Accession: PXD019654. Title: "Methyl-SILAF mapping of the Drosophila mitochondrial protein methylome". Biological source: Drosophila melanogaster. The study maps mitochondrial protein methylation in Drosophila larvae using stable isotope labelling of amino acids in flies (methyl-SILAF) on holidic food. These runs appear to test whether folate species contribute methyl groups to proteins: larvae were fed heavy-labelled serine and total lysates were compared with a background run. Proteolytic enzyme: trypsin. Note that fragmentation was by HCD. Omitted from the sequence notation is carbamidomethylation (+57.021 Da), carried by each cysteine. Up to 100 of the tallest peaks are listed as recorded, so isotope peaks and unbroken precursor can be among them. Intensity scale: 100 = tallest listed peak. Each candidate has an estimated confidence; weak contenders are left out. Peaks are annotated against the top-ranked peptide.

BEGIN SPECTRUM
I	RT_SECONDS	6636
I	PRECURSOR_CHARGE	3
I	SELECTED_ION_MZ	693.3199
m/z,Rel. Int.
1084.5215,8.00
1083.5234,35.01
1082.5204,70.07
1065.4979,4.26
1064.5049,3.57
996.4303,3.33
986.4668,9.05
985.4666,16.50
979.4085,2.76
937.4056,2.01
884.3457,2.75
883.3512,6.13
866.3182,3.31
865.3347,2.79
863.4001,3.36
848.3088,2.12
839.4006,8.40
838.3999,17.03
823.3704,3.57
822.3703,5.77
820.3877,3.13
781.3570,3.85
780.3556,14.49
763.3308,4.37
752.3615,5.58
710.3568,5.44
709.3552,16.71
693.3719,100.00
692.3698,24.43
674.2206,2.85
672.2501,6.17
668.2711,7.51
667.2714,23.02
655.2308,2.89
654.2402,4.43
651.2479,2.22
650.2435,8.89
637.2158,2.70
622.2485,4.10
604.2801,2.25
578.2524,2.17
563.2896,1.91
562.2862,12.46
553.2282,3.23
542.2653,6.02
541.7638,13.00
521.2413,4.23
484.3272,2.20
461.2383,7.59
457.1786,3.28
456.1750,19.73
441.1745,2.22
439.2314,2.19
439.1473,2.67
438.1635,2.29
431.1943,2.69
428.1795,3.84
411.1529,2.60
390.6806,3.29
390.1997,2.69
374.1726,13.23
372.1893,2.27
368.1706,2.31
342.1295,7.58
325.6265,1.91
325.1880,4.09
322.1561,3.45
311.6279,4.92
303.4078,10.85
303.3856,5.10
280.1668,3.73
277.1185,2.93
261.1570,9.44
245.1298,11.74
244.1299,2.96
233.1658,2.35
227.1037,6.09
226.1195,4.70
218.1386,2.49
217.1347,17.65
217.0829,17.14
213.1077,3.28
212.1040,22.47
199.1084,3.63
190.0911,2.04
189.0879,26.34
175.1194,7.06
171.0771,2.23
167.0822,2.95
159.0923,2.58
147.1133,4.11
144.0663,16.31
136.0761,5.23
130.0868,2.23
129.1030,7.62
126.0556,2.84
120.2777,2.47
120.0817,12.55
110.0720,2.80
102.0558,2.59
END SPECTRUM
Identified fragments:
immonium E: 102.0558
immonium F: 120.0817
y1-H2O: 129.1030
y1-NH3: 130.0868
y1: 147.1133
a2: 189.0879
a2 isotope: 190.0911
int. TP: 199.1084
int. NP: 212.1040
int. NP isotope: 213.1077
b2: 217.0829
int. PF-CO: 217.1347
int. PF-CO isotope: 218.1386
int. PE: 227.1037
y2-NH3: 244.1299
int. PF: 245.1298
y2: 261.1570
int. FE: 277.1185
int. PNI: 325.1880
int. PED: 342.1295
y3-H2O: 372.1893
int. PFE: 374.1726
y3: 390.1997
int. NPNI: 439.2314
int. DNPN: 441.1745
int. PEDN: 456.1750
int. PEDN isotope: 457.1786
y4: 461.2383
int. PFEF: 521.2413
y9++: 541.7638
y9++ isotope: 542.2653
int. PEDNP: 553.2282
y5: 562.2862
y5 isotope: 563.2896
b6-H2O: 654.2402
int. PEDNPN: 667.2714
int. PEDNPN isotope: 668.2711
b6: 672.2501
y6: 709.3552
y6 isotope: 710.3568
y13-NH3++: 752.3615
y7-H2O: 820.3877
y7: 838.3999
y7 isotope: 839.4006
b8-H2O: 865.3347
b8-NH3: 866.3182
b8: 883.3512
b9-NH3: 979.4085
y8: 985.4666
y8 isotope: 986.4668
b9: 996.4303
y9-H2O: 1064.5049
y9-NH3: 1065.4979
y9: 1082.5204
y9 isotope: 1083.5234
y9 2nd isotope: 1084.5215
Candidate: DTPEDNPNIPFEFTAENK - 0.99
PTMs: none; Molecular formula: C91H132N22O34; Calculated monoisotopic mass: 2076.9276 Da; Error: +4.9 ppm; Species: Drosophila melanogaster; Measured neutral mass: 2076.938 Da